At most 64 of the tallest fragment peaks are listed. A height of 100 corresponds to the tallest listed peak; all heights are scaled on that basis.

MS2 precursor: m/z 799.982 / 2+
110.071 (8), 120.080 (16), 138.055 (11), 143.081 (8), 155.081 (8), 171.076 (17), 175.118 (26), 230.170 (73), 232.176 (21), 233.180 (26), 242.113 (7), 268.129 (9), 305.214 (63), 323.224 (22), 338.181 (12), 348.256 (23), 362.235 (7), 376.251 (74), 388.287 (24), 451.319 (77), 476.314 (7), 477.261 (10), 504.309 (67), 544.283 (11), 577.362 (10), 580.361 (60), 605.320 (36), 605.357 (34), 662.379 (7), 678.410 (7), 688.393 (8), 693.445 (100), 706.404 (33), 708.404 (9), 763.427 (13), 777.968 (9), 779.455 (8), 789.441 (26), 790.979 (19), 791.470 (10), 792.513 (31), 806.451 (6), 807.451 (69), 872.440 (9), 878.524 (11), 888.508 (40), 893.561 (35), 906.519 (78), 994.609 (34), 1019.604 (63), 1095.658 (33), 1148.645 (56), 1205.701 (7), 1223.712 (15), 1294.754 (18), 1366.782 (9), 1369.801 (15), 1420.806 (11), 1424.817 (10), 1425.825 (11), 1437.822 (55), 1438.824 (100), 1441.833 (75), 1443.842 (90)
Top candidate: (tmtpro)-AQTTTVLEK(tmtpro) (prob. 99%)
PTMs: a TMTpro tag on the N-terminus and a TMTpro tag on K9
Molecular formula: C58[13C]14H125N13[15N]4O22
Monoisotopic mass: 1597.9536 Da
Explained intensity: 58%
Protein: Integrin alpha-X (ITGAX, P20702)
Residues: 1091-1099
Organism: Homo sapiens
Residues whose order the peaks leave open: none
Peak labels: 693.445 is y3; 906.519 is b6; 451.319 is y1; 376.251 is b1; 807.451 is b5; 504.309 is b2; 1019.604 is b7; 305.214 is cleaved tag; 580.361 is y2; 1148.645 is b8; 888.508 is b6-H2O; 893.561 is y5; 605.357 is b3; 994.609 is y6; 706.404 is b4; 1095.658 is y7; 792.513 is y4; 789.441 is b5-H2O; 348.256 is a1; 790.979 is p-H2O++; 1223.712 is y8; 878.524 is a6; 791.470 is p-NH3++; 577.362 is a3; 779.455 is a5; 688.393 is b4-H2O; 678.410 is a4; 476.314 is a2; 1205.701 is y8-H2O

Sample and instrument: Source species: Homo sapiens. Protease: trypsin. Run on Orbitrap Exploris 480, fragmented with HCD.